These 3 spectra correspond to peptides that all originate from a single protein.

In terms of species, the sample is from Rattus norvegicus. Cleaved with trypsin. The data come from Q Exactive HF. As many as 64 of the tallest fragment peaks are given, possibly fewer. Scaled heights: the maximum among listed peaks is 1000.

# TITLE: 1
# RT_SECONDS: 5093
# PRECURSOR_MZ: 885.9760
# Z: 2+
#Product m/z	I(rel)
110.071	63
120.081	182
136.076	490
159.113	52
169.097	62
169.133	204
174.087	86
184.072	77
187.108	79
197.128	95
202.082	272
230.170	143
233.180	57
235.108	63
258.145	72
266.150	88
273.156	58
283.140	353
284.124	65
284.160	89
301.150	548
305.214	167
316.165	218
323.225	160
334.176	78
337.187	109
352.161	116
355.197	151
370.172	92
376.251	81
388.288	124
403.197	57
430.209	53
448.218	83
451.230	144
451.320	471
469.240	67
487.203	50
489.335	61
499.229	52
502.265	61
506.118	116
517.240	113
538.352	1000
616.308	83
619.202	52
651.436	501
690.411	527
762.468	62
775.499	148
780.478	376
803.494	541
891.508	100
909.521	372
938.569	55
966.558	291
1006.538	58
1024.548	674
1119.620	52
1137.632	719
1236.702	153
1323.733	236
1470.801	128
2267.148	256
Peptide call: NSVFSVLDEEISK(tmtpro), very high, 99%
Annotation: imm. F (120.081), internal SV-CO (159.113), internal SV-H2O (169.097), a2 (174.087), b2-H2O (184.072), internal SV (187.108), b2 (202.082), internal FS (235.108), a3 (273.156), b3-H2O (283.140), b3-NH3 (284.124), b3 (301.150), cleaved tag (305.214), internal SVF-H2O (316.165), internal SVF (334.176), b4-H2O (430.209), b4 (448.218), y1 (451.320), internal LDEE (487.203), b5-H2O (517.240), y2 (538.352), b6-H2O (616.308), y3 (651.436), y4-H2O (762.468), y4 (780.478), y5-H2O (891.508), y5 (909.521), y6-H2O (1006.538), y6 (1024.548), y7-H2O (1119.620), y7 (1137.632), y8 (1236.702), y9 (1323.733), y10 (1470.801)

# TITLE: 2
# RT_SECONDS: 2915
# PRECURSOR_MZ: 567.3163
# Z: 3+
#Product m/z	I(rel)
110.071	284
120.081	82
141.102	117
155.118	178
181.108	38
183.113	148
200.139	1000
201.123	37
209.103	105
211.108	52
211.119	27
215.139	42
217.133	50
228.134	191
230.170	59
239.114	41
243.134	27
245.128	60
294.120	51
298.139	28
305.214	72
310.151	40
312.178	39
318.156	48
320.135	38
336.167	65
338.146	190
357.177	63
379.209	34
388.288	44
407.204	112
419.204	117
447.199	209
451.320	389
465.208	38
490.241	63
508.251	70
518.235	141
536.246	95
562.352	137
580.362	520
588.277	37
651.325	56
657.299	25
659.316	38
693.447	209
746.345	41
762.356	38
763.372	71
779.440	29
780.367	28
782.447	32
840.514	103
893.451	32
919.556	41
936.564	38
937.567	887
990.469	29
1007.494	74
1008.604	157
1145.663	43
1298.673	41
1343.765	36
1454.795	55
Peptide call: NIEPTHAPFIEK(tmtpro), very high, 99%
Annotation: imm. H (110.071), imm. F (120.081), internal HA-CO (181.108), a2 (200.139), internal HA (209.103), b2-NH3 (211.108), internal TH-CO (211.119), internal IE-CO (215.139), internal PF-CO (217.133), b2 (228.134), internal TH (239.114), internal IE (243.134), internal PF (245.128), cleaved tag (305.214), internal THA (310.151), internal PTH-H2O (318.156), internal PTH (336.167), b3 (357.177), internal PTHA (407.204), y1 (451.320), internal EPTH (465.208), y2-H2O (562.352), y2 (580.362), internal PTHAPF (651.325), y3 (693.447), b7-NH3 (746.345), b7 (763.372), y4 (840.514), y5-H2O (919.556), y5 (937.567), b9-NH3 (990.469), b9 (1007.494), y6 (1008.604), y7 (1145.663), y9 (1343.765), y10-H2O (1454.795)

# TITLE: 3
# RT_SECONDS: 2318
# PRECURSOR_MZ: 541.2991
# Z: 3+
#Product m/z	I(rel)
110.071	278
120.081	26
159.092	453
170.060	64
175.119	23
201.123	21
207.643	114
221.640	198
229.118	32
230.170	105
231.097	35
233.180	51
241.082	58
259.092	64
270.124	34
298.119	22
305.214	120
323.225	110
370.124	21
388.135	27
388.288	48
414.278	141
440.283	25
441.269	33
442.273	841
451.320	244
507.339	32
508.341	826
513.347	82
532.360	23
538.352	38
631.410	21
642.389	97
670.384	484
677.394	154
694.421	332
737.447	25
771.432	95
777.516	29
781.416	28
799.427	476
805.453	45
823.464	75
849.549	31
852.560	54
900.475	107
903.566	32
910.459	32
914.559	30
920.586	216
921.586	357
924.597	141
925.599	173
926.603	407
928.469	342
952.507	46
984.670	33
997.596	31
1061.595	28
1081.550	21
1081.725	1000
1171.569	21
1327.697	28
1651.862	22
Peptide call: (tmtpro)-HVEEEWGK(tmtpro), very high, 99%
Annotation: imm. H (110.071), imm. W (159.092), internal VE-CO (201.123), b1 2+ (221.640), internal VE (229.118), internal EE-CO (231.097), internal EE-H2O (241.082), internal EE (259.092), cleaved tag (305.214), internal EEE-H2O (370.124), internal EEE (388.135), a1 (414.278), b1 (442.273), y1 (451.320), y2 (508.341), a2 (513.347), a3 (642.389), b3 (670.384), y3-NH3 (677.394), y3 (694.421), a4 (771.432), b4-H2O (781.416), b4 (799.427), y4-H2O (805.453), y4 (823.464), a5 (900.475), b5-H2O (910.459), b5 (928.469), y5 (952.507), y6 (1081.550), b7 (1171.569)

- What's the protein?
  Microtubule-actin cross-linking factor 1 (Macf1, D3ZHV2).